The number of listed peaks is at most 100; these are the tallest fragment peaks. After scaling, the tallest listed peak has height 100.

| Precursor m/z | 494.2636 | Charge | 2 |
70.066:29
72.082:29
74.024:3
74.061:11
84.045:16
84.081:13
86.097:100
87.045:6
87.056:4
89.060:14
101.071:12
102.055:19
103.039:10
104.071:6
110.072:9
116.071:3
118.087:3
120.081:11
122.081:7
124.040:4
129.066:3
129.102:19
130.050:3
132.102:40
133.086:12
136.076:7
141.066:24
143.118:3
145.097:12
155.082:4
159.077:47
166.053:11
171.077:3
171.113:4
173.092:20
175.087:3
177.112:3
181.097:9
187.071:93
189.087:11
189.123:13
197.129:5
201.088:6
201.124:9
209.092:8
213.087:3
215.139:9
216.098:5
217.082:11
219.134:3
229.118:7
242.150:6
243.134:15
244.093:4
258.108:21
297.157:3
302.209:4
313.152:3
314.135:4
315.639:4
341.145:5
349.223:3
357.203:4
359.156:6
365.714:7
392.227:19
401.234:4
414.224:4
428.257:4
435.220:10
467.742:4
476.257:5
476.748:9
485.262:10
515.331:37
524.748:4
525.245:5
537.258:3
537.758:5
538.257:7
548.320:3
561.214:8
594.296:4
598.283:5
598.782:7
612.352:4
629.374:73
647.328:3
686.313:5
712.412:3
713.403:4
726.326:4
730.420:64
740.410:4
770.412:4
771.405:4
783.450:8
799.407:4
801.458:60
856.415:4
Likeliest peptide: GEATNGRLGL
Probability correct: 99%
Alternative assignments: n/a
PTMs: none; Elemental formula: C40H70N14O15; Calculated monoisotopic mass: 986.5145 Da; Precursor mass error: -1.9 ppm; Matched intensity: 60%; Backbone bonds with an ion: 7 of 9; Protein: E3 ubiquitin-protein ligase HERC2 (HERC2, O95714); Protein positions: 3017-3026; Protein's organism: Homo sapiens; Residues the ladder does not order: G1-E2, G6-R7
Peak identities: Imm-T (74.061), Imm-E-H2O (84.045), Imm-L/I (86.097), Imm-N (87.056), Imm-E (102.055), y1 (132.102), AT-CO internal (145.097), AT-H2O internal (155.082), a2 (159.077), y2-H2O (171.113), AT internal (173.092), b2 (187.071), y2 (189.123), EA internal (201.088), TN internal (216.098), b3 (258.108), y3 (302.209), b4-H2O (341.145), y7-NH3^2 (357.203), b4 (359.156), y7^2 (365.714), y8-H2O^2 (392.227), y8^2 (401.234), precursor-H2O^2 (485.262), y5 (515.331), y6-NH3 (612.352), y6 (629.374), y7-H2O (712.412), y7 (730.420), y8-H2O (783.450), b8 (799.407), y8 (801.458)

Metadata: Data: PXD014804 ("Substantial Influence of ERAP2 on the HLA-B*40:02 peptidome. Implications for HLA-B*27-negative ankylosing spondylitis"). The sample was taken from Homo sapiens. No protease was used to prepare these peptides. Fragmentation was carried out by HCD, with Q Exactive as the instrument.